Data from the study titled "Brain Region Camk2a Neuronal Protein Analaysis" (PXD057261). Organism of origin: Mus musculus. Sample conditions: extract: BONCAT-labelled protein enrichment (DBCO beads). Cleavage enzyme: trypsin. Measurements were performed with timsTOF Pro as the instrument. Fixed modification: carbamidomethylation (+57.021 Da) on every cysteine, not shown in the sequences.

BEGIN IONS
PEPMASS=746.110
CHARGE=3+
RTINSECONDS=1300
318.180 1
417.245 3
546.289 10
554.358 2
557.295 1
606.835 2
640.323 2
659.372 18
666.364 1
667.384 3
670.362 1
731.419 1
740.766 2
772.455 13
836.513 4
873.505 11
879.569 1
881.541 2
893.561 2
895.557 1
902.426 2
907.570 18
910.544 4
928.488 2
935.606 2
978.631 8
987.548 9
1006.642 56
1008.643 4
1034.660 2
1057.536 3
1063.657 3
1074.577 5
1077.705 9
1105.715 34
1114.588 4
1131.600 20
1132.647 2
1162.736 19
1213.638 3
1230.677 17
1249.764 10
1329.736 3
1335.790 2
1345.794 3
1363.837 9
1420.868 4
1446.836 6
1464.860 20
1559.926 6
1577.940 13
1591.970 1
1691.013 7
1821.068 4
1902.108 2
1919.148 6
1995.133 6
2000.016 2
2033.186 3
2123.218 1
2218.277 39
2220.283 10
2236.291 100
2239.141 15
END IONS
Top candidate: IKDRLPLAVVGSNTIIEVNGK
Conf.: 99%
Modified residues: none
Theoretical neutral mass: 2235.2951 Da
Share of listed intensity explained: 76%
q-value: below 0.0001
Species: Mus musculus
Observed mass: 2235.308 Da
Fragment annotation:
mz,ion
318.180,y3+
417.245,y4+
546.289,y5+
557.295,y11-H2O++
606.835,y12-H2O++
659.372,y6+
772.455,y7+
873.505,y8+
907.570,b8+
910.544,b17++
987.548,y9+
1006.642,b9+
1057.536,y10-NH3+
1074.577,y10+
1105.715,b10+
1114.588,y11-NH3+
1131.600,y11+
1162.736,b11+
1213.638,y12-NH3+
1230.677,y12+
1249.764,b12+
1329.736,y13+
1345.794,b13-H2O+
1446.836,b14-H2O+
1464.860,b14+
1559.926,b15-H2O+
1577.940,b15+
1691.013,b16+
1902.108,b18-NH3+
1919.148,b18+
1995.133,y19+
2033.186,b19+
2123.218,y20+
2236.291,precursor+